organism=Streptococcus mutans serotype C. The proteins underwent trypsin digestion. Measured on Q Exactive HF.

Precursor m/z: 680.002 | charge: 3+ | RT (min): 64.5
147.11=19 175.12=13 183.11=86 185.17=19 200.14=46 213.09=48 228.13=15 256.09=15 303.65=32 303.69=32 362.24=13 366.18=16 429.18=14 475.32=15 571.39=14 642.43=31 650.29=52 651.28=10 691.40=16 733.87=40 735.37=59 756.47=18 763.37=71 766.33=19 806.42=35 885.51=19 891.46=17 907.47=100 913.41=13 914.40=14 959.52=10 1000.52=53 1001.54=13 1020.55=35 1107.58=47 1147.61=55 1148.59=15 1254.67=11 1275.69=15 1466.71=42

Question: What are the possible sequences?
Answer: QVGDTAPDFSLTDTDLSKK [0.99]

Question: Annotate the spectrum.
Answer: {"147.11": "y1 +K", "362.24": "y3 +SK", "475.32": "y4 +L", "691.40": "y6 +TD", "806.42": "y7 +D", "907.47": "y8 +T", "1020.55": "y9 +L", "1107.58": "y10 +S", "1254.67": "y11 +F", "1466.71": "y13 +PD", "733.87": "y13(2+)", "228.13": "b2 +QV", "766.33": "b8-H2O", "913.41": "b9-H2O", "914.40": "b9-NH3", "200.14": "a2"}

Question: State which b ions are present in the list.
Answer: b2.